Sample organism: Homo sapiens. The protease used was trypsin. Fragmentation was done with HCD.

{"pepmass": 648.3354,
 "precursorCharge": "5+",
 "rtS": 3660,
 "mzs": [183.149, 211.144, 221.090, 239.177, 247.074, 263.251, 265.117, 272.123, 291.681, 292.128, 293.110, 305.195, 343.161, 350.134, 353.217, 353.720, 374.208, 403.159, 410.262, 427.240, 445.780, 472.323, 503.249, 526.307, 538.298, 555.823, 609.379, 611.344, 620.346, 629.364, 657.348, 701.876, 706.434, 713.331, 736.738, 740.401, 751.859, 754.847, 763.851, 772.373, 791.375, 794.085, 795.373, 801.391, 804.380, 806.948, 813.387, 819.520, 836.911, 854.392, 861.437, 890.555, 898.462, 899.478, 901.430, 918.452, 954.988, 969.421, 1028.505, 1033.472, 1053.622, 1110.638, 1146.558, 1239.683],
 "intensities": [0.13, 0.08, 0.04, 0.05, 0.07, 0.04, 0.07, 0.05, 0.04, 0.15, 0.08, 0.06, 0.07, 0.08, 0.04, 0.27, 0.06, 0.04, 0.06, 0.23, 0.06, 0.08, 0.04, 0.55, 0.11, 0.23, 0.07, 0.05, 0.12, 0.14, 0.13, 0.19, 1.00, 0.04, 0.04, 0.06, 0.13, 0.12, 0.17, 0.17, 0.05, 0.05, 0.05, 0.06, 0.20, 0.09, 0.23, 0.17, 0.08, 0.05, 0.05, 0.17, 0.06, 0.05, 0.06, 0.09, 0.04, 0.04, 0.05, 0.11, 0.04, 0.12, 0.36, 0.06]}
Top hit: [+42.0106]-TTGIVMDSGDGVTHIVPIYEGYALPHAILR
ID confidence: 90%
Theoretical neutral mass: 3236.6540 Da | Intensity explained: 61% | Cleavages seen: 11 of 29 | Order not shown by the fragments: T1-I15, P17-I18, A27-R30
Annotation:
- internal PI-CO, 183.149
- internal PI, 211.144
- internal GY, 221.090
- internal MD, 247.074
- internal YE-CO, 265.117
- internal DGV, 272.123
- internal GYA, 292.128
- internal YE, 293.110
- y5++, 305.195
- internal YEG, 350.134
- y6++, 353.720
- internal PIY, 374.208
- y7++, 410.262
- y8++, 445.780
- y4, 472.323
- internal PIYE, 503.249
- y14+++, 538.298
- y10++, 555.823
- y5, 609.379
- y11-H2O++, 611.344
- y11++, 620.346
- y12++, 701.876
- y6, 706.434
- b15-H2O++, 754.847
- b15++, 763.851
- b16-H2O++, 804.380
- y14++, 806.948
- b16++, 813.387
- y7, 819.520
- y8, 890.555
- b18++, 918.452
- y9, 1053.622
- y10, 1110.638
- y11, 1239.683